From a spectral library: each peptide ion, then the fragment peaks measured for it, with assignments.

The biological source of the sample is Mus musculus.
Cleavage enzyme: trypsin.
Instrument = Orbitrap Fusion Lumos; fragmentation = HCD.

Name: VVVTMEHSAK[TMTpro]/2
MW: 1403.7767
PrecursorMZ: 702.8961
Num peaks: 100
104.0529 26 imm. M
110.0713 213 imm. H
157.0971 23
164.1183 22
171.1492 365 a2
173.1287 25 internal VT-CO
178.0535 36
178.2609 68
183.1129 33 internal VT-H2O
199.1441 595 b2
201.1234 127 internal VT
205.1005 56 internal TM-CO
210.0250 33
220.9261 56
221.1031 36
225.0982 79 internal HS
230.1705 104
233.0956 67 internal TM
237.1593 25
249.0982 50 internal EH-H2O
253.1916 25
261.0905 49 internal ME
267.1091 95 internal EH
282.1815 68 internal VVT-H2O
298.2127 165 b3
300.1918 81 internal VVT
305.2146 71 intact tag
314.1537 96 internal VTM-H2O
316.9713 90
332.1642 29 internal VTM
336.1301 29 internal EHS-H2O
336.2279 24
354.1408 26 internal EHS
362.1381 85 internal TME
364.7223 157
373.7276 316
381.2497 166 b4-H2O
388.2886 47
398.1492 49 internal MEH
399.2605 184 b4
413.2217 85
420.2390 37
429.2438 86 y5-H2O++
431.2332 49 internal VVTM
438.2492 54 y5++
443.1964 26
451.3202 391 y1
461.2067 91 internal VTME
471.2042 34
494.7647 26 y6-H2O++
499.1964 63 internal TMEH
503.7696 104 y6++
512.2895 63 b5-H2O
517.2851 22
522.3575 579 y2
530.3010 36 b5
532.2811 29
542.2640 29
545.2891 65 y7-H2O++
554.2931 188 y7++
560.2747 90
570.2698 39
586.2307 35
586.3115 25
588.3232 24
590.3245 28
591.3787 56 y3-H2O
594.8223 64 y8-H2O++
598.2668 43
603.8276 121 y8++
609.3895 999 y3
619.3763 27
639.2551 22
641.3339 32 b6-H2O
653.3624 38 y9++
657.2666 22
659.3439 58 b6
685.2969 33
693.8957 30 precursor-H2O++
697.3339 41
728.4380 75 y4-H2O
746.4490 518 y4
768.4073 67 a7
796.4026 99 b7
857.4821 96 y5-H2O
865.4254 48 b8-H2O
875.4913 210 y5
883.4359 88 b8
936.4625 49 b9-H2O
954.4688 30 b9
1006.5318 131 y6
1089.5657 22 y7-H2O
1107.5800 132 y7
1175.6174 24
1206.6439 49 y8
1230.6395 21
1244.6489 53
1246.6624 63
1248.6627 66
1250.6680 51
Certainty: 0.99

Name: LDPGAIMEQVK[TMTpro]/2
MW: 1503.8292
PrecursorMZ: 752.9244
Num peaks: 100
110.0713 210
120.0807 38
142.0681 23
155.0813 214 internal PG
157.1328 29
158.9639 44
172.1080 64
175.1188 55
178.0523 31
178.2571 200
178.2671 61
183.1127 33
185.3073 25
197.1288 27
198.1239 42
199.1434 23
209.1032 23
210.0252 97
212.0413 36
213.0875 43 internal DP
217.1374 34 internal IM-CO
226.1186 747 internal PGA
229.1181 46 b2
230.1701 134
233.0960 25 internal ME-CO
234.3874 22
242.1495 46 internal GAI
243.1445 32
244.0928 24
244.1817 25
244.9652 26
245.1319 30 internal IM
258.1086 29 internal EQ
261.0903 38 internal ME
270.1080 80 internal DPG
279.0985 22
305.2143 156 intact tag
311.2076 413
323.2249 40
330.7246 26
330.7643 25
339.2025 330 internal PGAI
341.1457 156 internal DPGA
365.1825 32 b4-H2O
365.2250 23
376.5896 24
388.2882 98
389.1494 62 internal MEQ
394.2451 66
394.3462 25
420.2567 25
421.7267 24
422.2285 26
426.1189 51
442.2489 46
450.2357 42
450.3182 32
451.3200 999 y1
454.2298 311 b5
470.2428 116 internal PGAIM
486.1990 27
515.0226 32
550.3887 561 y2
565.6901 25
567.3149 147 b6
571.2944 29
580.3630 90
583.3065 114
585.2694 41
587.3503 33
589.1817 40
599.2861 54 internal PGAIME
616.3080 28
621.4266 43
635.3513 33
638.8675 204 y9++
660.4361 54 y3-H2O
661.4202 157 y3-NH3
664.5090 29
678.4468 319 y3
680.3534 32
698.3532 54 b7
705.3857 63
727.3433 44
789.4838 104 y4-H2O
793.4417 96
807.4895 474 y4
902.4985 33
921.5027 84 y5-NH3
929.4760 31
937.5269 33
938.5297 710 y5
941.4181 37
953.0256 50
964.5807 32
1036.5099 28 b10-H2O
1051.1254 37
1051.6158 193 y6
1122.6350 44
1179.6696 50 y8
Certainty: 0.99

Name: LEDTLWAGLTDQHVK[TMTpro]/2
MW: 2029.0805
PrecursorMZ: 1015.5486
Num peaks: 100
159.0915 206 imm. W
178.2616 449
187.1436 44
197.1283 39
199.1800 36
215.1388 220 a2
217.0813 148 internal DT
227.0661 42
230.1700 100
237.1346 42 internal HV
243.1339 379 b2
258.1233 59 internal WA
272.1595 38 internal GLT
272.1751 50 internal LW-CO
283.2014 37
300.1699 113 internal LW
305.2137 79 intact tag
310.1031 112
311.1955 53
312.1556 140
315.1451 85 internal WAG
328.1142 232 internal EDT-H2O
330.1658 109 a3
344.2263 52
345.1403 36 internal TDQ
346.1248 152 internal EDT
358.1611 280 b3
381.1509 51 internal DQH
388.2879 40
399.2519 43
399.7433 41
400.2357 41
401.2195 37 internal TLW
409.3881 36
413.2035 50
423.1872 57
426.2228 64
431.2143 87 a4
441.1985 410 b4-H2O
443.2506 37
450.3177 58
451.3199 999 y1
458.2234 41 internal LTDQ
459.2089 392 b4
472.2548 53 internal TLWA
482.2010 37 internal TDQH
509.2608 86
516.2382 35
526.2871 80
527.2727 45
544.2985 172 a5
550.3888 718 y2
554.2811 122 b5-H2O
572.2957 131 b5
572.8371 42 y7++
581.2668 62
587.2841 46
600.2675 60
601.3469 134 y8++
624.3083 52
627.2773 58
636.8658 126 y9++
643.3640 35
644.3038 44
645.2927 64
652.3083 137
682.3429 40
686.4498 36
687.4467 643 y3
695.3449 90
700.3614 38
714.3826 75
723.3442 98
727.3726 42
729.9048 157 y10++
740.3638 38 b6-H2O
751.3725 142
758.3717 73 b6
794.4133 54
797.4962 156 y4-H2O
798.4808 257 y4-NH3
815.5090 214 y4
822.4114 107
829.4103 151 b7
886.4311 59 b8
909.4225 100
930.5344 186 y5
954.5184 36
980.4976 44
1008.4977 55
1031.5792 272 y6
1043.5613 65
1047.5713 41
1144.6624 118 y7
1183.6709 41 y8-H2O
1201.6860 617 y8
1254.7174 40 y9-H2O
1272.7250 459 y9
1458.8090 217 y10
1490.8333 35
Certainty: 0.99

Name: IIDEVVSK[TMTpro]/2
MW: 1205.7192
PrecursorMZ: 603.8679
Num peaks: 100
110.0713 147
120.0809 15
140.1431 18
149.1222 18
149.1284 18
149.1352 36
149.1411 39
149.1484 96
149.1557 43
149.1617 36
149.1687 21
149.1748 18
169.0974 25
171.1496 18 internal VV-CO
175.1189 39
175.1561 17
178.2613 87
183.1131 30
185.1649 24
199.0713 13
199.1443 23 internal VV
199.1805 439 a2
200.1393 74
201.1231 38 internal ID-CO
210.0253 34
213.1595 36
217.0819 64 internal DE-CO
223.1558 21
227.1754 182 b2
228.1344 31
229.1185 142 internal ID
230.1703 180
237.1351 18
240.1346 33
245.0626 18
245.0769 437 internal DE
251.1511 16
253.2274 32
281.2222 28
284.1250 21
305.2144 148 intact tag
313.1405 14
316.1512 34
323.2253 169
326.1353 29 internal DEV-H2O
328.1868 16 internal EVV
330.1661 21
342.2022 270 b3
344.1453 342 internal DEV
346.2238 16
348.2567 21
350.2188 15
358.1606 241 internal IDE
365.2266 59
378.7032 16
381.2118 43
388.2876 71
396.2490 14
409.7232 25
411.2240 24
426.2160 18
427.2130 13
429.2341 53
434.2558 13
439.2196 19
443.2139 59 internal DEVV
443.2504 71 a4
451.3201 363 y1
457.2297 162 internal IDEV
471.2455 158 b4
492.7575 27
508.3426 28
509.7604 25
510.2301 14
520.3409 15 y2-H2O
524.3088 16
525.2933 23
537.3499 16
538.3524 999 y2
542.3168 38 a5
548.3752 14
566.3463 24
570.3142 27 b5
590.3599 18
616.8268 14
619.4092 27 y3-H2O
637.4209 885 y3
637.4837 19
736.4897 212 y4
817.3730 15
827.3719 14
847.5209 33 y5-H2O
865.5325 71 y5
881.4541 35
980.5597 184 y6
1018.5179 14
1048.6708 27
1049.3644 35
1050.3915 46
1051.3749 17
Certainty: 0.99

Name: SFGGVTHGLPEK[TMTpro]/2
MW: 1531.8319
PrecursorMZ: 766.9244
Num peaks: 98
110.0713 148 imm. H
115.0500 13 internal GG
120.0808 19 imm. F
120.8717 12
135.4505 14
143.8963 17
149.2624 14
158.5882 16
167.0928 23 internal HG-CO
175.1187 36
178.0528 28
178.2603 279
179.0904 16
179.3017 14
180.3958 16
184.4399 16
195.0876 130 internal HG
205.2128 18
207.1128 65 a2
210.0254 24
211.1195 28 internal TH-CO
230.1703 106
235.1078 26 b2
239.1137 105 internal TH
240.1333 17
251.3303 22
263.4724 17
278.1253 25 internal THG-H2O
280.1776 28
290.1613 62
296.1357 109 internal THG
305.2146 70 intact tag
308.1716 96 internal HGL
315.1661 25 internal GGVT
321.1561 22 a4
323.2253 23
339.2119 19
349.1506 57 b4
352.9934 19
381.2247 49
388.2883 45
396.2552 19
409.2200 42 internal THGL
420.2241 37
436.2552 101
451.3206 266 y1
492.7936 42 y6++
493.2950 84
503.2758 18
509.2483 48
521.3428 22
522.2968 33
532.2558 21
543.8190 25
549.2648 22 b6
549.3395 47
580.3619 75 y2
620.3759 33
621.8610 25
623.3337 23
624.2183 26
641.3244 37
648.2309 24
658.3302 60 a7
659.4077 23 y3-H2O
668.3160 34 b7-H2O
669.3212 48
677.4158 999 y3
678.3704 15
686.3257 43 b7
693.4055 31
699.3213 20
701.4156 20
715.3513 37 a8
716.3525 43
725.3347 40 b8-H2O
726.3375 47
731.3800 23
743.3472 191 b8
744.3516 204
790.4992 86 y4
810.4239 30
828.4393 85 a9
829.4389 154
830.4673 20
838.4214 34 b9-H2O
847.5190 206 y5
856.4293 138 b9
857.4360 200
961.0482 19
984.5795 49 y6
985.5789 93
1082.5175 22 b11
1085.6239 41 y7
1361.7102 22
1373.7097 54
1375.7205 43
1378.7266 79
Certainty: 0.99